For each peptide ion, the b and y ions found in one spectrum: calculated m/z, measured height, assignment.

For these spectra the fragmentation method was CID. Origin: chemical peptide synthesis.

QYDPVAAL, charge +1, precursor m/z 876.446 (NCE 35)
274.176 (1) [y3]
292.129 (1) [b2]
373.245 (1) [y4]
407.156 (3) [b3]
470.297 (27) [y5]
504.209 (1) [b4]
585.324 (13) [y6]
603.277 (14) [b5]
674.314 (45) [b6]
745.352 (100) [b7]
748.388 (1) [y7]

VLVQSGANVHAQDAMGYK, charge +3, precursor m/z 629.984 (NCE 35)
213.160 (10) [b2]
285.141 (1) [y5++]
310.176 (1) [y2]
312.228 (5) [b3]
342.655 (1) [y6++]
367.198 (1) [y3]
406.684 (1) [y7++]
440.287 (4) [b4]
442.203 (2) [y8++]
498.238 (1) [y4]
503.277 (1) [b10++]
510.732 (3) [y9++]
527.319 (5) [b5]
569.275 (3) [y5]
584.340 (2) [b6]
602.825 (3) [b12++]
617.288 (9) [y11++]
652.806 (5) [y12++]
655.377 (1) [b7]
660.339 (1) [b13++]
681.317 (28) [y13++]
684.302 (1) [y6]
724.833 (61) [y14++]
761.378 (1) [b15++]
769.420 (1) [b8]
788.862 (51) [y15++]
789.888 (7) [b16++]
812.361 (1) [y7]
838.396 (100) [y16++]
868.489 (1) [b9]
871.420 (8) [b17++]
883.398 (1) [y8]
894.939 (5) [y17++]
1005.548 (1) [b10]
1020.457 (1) [y9]
1119.525 (1) [y10]
1233.568 (1) [y11]
1448.659 (1) [y14]
1521.748 (1) [b15]

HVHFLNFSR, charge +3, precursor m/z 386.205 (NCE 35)
175.119 (4) [y1]
187.600 (2) [b3++]
205.113 (1) [y3++]
237.135 (4) [b2]
261.135 (30) [b4++]
262.135 (12) [y4++]
262.151 (12) [y2]
317.677 (34) [b5++]
318.677 (5) [y5++]
374.194 (45) [b3]
374.698 (45) [b6++]
392.211 (1) [y6++]
409.219 (22) [y3]
448.232 (5) [b7++]
460.741 (2) [y7++]
510.275 (6) [y8++]
521.262 (38) [b4]
523.262 (100) [y4]
634.346 (3) [b5]
636.346 (14) [y5]
748.389 (1) [b6]
783.415 (2) [y6]